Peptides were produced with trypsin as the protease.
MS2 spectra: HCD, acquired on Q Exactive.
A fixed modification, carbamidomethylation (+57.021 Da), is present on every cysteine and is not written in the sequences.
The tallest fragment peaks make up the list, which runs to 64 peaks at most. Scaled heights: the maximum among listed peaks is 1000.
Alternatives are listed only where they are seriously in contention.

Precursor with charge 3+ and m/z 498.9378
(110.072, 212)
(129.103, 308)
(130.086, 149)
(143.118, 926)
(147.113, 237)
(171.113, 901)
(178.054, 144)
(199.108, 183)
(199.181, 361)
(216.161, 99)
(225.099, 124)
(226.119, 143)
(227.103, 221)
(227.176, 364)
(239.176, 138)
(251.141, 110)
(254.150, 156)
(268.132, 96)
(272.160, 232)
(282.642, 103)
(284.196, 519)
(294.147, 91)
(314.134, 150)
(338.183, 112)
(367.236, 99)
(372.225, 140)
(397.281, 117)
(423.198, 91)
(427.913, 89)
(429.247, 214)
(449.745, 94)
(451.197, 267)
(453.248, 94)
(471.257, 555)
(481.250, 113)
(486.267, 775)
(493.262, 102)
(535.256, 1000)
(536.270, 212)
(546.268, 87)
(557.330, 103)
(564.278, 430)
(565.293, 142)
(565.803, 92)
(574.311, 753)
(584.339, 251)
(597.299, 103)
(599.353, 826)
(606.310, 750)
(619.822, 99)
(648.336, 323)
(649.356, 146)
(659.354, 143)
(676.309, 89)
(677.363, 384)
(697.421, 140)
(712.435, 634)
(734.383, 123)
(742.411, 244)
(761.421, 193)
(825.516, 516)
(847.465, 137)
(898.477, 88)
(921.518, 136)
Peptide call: LGLPESHILPGSM[Oxidation]K
Reliability: 0.99
Lower-ranked matches: n/a
Modified residues: oxidation on M13
Calculated mass: 1493.7912 Da
Error: +0.2 ppm
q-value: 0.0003
Measured neutral mass: 1493.792 Da
Order taken from the database: L1-G2, P4-E5, P10-S12
Peak labels: 110.072: imm H, 129.103: y1-H2O, 130.086: y1-NH3, 143.118: a2, 147.113: y1, 171.113: b2, 268.132: y5^2+, 284.196: b3, 294.147: y2, 314.134: internal PES, 338.183: internal SHI, 449.745: y8^2+, 451.197: internal PESH, 471.257: y5-CH4SO, 493.262: y9^2+, 535.256: y5, 564.278: internal PESHI, 574.311: y11-CH4SO^2+, 584.339: y6-CH4SO, 597.299: y11-H2O^2+, 606.310: y11^2+, 648.336: y6, 677.363: internal PESHIL, 697.421: y7-CH4SO, 734.383: b7, 761.421: y7, 847.465: b8, 898.477: y8, 921.518: y9-CH4SO